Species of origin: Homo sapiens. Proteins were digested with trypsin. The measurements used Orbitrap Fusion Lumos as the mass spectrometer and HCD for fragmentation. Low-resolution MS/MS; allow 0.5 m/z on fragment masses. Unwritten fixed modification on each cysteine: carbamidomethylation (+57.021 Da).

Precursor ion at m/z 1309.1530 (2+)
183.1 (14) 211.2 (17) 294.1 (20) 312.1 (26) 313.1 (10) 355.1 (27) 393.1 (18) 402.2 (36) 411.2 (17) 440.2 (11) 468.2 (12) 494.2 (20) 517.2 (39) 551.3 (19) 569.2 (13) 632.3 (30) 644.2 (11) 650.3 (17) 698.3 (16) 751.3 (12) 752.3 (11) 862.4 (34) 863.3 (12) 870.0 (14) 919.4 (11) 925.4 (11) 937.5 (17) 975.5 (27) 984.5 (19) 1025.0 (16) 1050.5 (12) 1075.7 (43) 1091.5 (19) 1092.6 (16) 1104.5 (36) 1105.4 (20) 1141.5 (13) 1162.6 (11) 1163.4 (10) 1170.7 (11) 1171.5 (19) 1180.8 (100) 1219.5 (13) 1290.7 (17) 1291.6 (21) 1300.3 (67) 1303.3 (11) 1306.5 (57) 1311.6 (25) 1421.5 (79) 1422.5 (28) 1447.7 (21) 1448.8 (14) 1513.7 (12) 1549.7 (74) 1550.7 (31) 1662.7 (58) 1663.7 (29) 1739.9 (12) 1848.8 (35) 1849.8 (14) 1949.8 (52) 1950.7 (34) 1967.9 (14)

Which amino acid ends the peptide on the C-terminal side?
Residue: arginine (R).

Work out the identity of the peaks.
402.2 → y_3
517.2 → y_4
632.3 → y_5
862.4 → y_7
975.5 → y_8
1104.5 → y_9
1219.5 → y_10
1306.5 → y_11
1421.5 → y_12
1549.7 → y_13
1662.7 → y_14
1848.8 → y_15
925.4 → y_15(2+)
1949.8 → y_16
1025.0 → y_17(2+)
1075.7 → y_18(2+)
1180.8 → y_20(2+)
355.1 → b_4
468.2 → b_5
569.2 → b_6
1311.6 → b_12
1513.7 → b_14
1171.5 → y_20-18(2+)
551.3 → b_6-18
650.3 → b_7-18
751.3 → b_8-18
937.5 → b_9-18
1050.5 → b_10-18
1967.9 → b_18-18
440.2 → a_5
1300.3 → prec-18(2+)
863.3 → y_7+i
1105.4 → y_9+i
1422.5 → y_12+i
1550.7 → y_13+i
1663.7 → y_14+i
1849.8 → y_15+i
1950.7 → y_16+i

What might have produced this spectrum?
GSLPITVTWLKDSDEITEDDNIR, 99%

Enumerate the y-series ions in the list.
y3, y4, y5, y7, y8, y9, y10, y11, y12, y13, y14, y15, y16, y17, y18 and y20.

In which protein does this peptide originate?
Titin (TTN, Q8WZ42), residues 5438 to 5460.